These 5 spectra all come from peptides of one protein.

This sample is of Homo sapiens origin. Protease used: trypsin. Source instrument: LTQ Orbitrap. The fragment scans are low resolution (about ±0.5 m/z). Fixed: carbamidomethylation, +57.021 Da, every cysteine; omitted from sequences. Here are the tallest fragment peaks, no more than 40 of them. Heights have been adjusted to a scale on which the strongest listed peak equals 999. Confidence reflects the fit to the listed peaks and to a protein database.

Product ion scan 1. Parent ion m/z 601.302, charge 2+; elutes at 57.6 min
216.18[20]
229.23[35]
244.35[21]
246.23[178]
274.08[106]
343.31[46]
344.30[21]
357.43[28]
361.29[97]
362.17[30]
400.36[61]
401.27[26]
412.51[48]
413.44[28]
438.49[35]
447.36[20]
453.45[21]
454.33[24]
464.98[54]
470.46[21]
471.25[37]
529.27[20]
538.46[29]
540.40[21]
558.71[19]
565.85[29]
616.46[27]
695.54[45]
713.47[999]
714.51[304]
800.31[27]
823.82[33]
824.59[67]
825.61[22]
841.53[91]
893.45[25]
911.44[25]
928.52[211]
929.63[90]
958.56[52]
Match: CLSQPSERPK [highly likely]
Matched peaks:
244.35	y2+
246.23	a2+
274.08	b2+
343.31	b3-H2O+
357.43	y6++
361.29	b3+
362.17	b3+ iso1
400.36	y3+
464.98	y8++
471.25	b4-H2O+
529.27	y4+
616.46	y5+
695.54	y6-H2O+
713.47	y6+
714.51	y6+ iso1
824.59	y7-NH3+
825.61	y7-NH3+ iso1
841.53	y7+
911.44	y8-NH3+
928.52	y8+
929.63	y8+ iso1
958.56	b8+

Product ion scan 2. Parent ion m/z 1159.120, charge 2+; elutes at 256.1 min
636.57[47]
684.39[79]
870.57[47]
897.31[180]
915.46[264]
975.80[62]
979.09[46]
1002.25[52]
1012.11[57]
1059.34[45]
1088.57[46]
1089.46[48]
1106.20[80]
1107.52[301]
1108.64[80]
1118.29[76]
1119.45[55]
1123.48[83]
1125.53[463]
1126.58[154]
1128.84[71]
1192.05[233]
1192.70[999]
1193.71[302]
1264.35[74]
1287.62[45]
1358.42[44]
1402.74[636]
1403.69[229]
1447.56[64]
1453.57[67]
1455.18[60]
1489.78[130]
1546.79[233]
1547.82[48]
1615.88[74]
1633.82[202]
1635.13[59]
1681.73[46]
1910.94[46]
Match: AAIEADISGSPLPPQYATQFLK [almost certain]
Matched peaks:
684.39	b7+
870.57	y7+
897.31	b10-H2O+
915.46	b10+
1088.57	y20++
1107.52	b12-H2O+
1108.64	b12-H2O+ iso1
1123.48	y21++
1125.53	b12+
1126.58	b12+ iso1
1192.70	y10+
1193.71	y10+ iso1
1287.62	y11-H2O+
1402.74	y12+
1403.69	y12+ iso1
1489.78	y13+
1546.79	y14+
1547.82	y14+ iso1
1615.88	y15-H2O+
1633.82	y15+
1681.73	b17+
1910.94	b19+

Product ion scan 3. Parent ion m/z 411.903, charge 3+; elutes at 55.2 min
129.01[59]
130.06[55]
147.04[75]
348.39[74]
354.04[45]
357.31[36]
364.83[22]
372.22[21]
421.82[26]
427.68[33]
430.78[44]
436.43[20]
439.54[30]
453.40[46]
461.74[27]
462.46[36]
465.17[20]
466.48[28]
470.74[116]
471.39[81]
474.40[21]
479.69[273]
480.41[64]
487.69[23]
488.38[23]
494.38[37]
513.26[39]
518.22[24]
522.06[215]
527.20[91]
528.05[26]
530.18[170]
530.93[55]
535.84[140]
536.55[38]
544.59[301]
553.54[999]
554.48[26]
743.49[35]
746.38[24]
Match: KFSQGSKNPIK [almost certain]
Matched peaks:
147.04	y1+
357.31	y3+
372.22	y7++
470.74	y9-H2O++
471.39	y4+
479.69	y9++
530.18	b5-H2O+
544.59	b10++
553.54	y10++
743.49	y7+

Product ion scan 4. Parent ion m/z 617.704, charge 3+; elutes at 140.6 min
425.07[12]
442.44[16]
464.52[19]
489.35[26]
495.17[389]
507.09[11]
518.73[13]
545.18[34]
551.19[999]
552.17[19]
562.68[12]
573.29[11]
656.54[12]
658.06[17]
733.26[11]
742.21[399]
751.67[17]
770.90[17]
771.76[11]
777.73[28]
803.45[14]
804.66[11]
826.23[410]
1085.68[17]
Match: SIPAPATKPGKFTIAPVR [almost certain]
Matched peaks:
495.17	y9++ or y14+++
545.18	y16-H2O+++
551.19	y16+++
742.21	y14++
777.73	y15++
826.23	y16++

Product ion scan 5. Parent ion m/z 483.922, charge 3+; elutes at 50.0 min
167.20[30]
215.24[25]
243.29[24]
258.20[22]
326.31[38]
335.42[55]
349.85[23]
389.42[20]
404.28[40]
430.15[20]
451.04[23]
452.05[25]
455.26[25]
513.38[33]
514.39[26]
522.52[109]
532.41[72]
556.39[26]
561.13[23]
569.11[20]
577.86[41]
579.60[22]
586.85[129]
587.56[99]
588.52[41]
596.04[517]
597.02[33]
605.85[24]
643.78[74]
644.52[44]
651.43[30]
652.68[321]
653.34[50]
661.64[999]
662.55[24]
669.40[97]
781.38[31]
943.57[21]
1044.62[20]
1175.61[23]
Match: KMFTSSVHKQEK [almost certain]
Matched peaks:
258.20	y2-H2O+
335.42	y5++
404.28	y3+
513.38	y9-H2O++
522.52	y9++
532.41	y4+
586.85	y10-H2O++
587.56	y10-NH3++ or b10++
596.04	y10++
651.43	y5-H2O+
652.68	b11++
661.64	y11++
669.40	y5+
781.38	b7+

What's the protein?
Acrosomal protein KIAA1210 (KIAA1210, Q9ULL0).